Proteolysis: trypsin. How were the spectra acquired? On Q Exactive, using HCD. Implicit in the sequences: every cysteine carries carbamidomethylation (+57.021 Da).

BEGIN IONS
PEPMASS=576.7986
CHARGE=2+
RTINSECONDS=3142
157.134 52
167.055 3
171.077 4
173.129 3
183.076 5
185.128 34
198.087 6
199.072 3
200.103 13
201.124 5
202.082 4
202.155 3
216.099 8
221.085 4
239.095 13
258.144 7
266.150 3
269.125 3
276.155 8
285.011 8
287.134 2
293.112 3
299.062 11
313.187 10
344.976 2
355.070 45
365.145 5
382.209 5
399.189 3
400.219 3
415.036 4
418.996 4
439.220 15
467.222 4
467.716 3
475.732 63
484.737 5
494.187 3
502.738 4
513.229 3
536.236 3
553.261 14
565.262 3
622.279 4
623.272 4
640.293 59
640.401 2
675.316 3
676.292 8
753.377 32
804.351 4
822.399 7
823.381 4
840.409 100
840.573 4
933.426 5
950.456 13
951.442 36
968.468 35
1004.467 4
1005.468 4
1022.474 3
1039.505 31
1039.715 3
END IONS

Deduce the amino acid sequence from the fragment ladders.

The uncharged mass of the precursor at m/z 576.7986 (2+) is 1151.583 Da.

We read the y series from the C-terminus, starting from water plus a proton (19.018):
y2 276.155: +257.137 = a gap that could be E + K, or R + T
y3 439.220: +163.065 = Y
y4 553.261: +114.041 = N
y5 640.293: +87.032 = S
y6 753.377: +113.084 = L/I
y7 840.409: +87.032 = S
y8 968.468: +128.059 = Q
y9 1039.505: +71.037 = A
Whole peptide (MH+) minus the last y ion: 113.08 = L/I

b series, N-terminal end first, starting from the mass of a proton (1.007):
b2 185.128: +184.121 = a gap that could be A + L/I
b3 313.187: +128.059 = Q
b4 400.219: +87.032 = S

Result: LAQSLSNY[257.137], incomplete where a mass is shown. L is written for L/I.

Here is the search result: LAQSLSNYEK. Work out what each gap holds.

EK weighs 257.138, for the gap of 257.137.
Total: 1151.582 Da calculated, 1151.583 Da from the precursor.

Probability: 0.99
Interpreted peaks:
ion	m/z
y2	276.155
y3	439.220
y4	553.261
y5	640.293
y6	753.377
y7	840.409
y8	968.468
y8²⁺	484.737
y9	1039.505
b2	185.128
b3	313.187
b4	400.219
y2-H2O	258.144
y4-NH3	536.236
y5-H2O	622.279
y5-NH3	623.272
y7-H2O	822.399
y7-NH3	823.381
y8-H2O	950.456
y8-NH3	951.442
y8-H2O²⁺	475.732
y9-NH3	1022.474
b4-H2O	382.209
a2	157.134
internal-SL-CO	173.129
internal-QS-H2O	198.087
internal-AQ	200.103
internal-SL	201.124
internal-SN	202.082
internal-QS	216.099
internal-AQS-H2O	269.125
internal-AQS	287.134
internal-YE	293.112
internal-SNY	365.145
internal-SNYE	494.187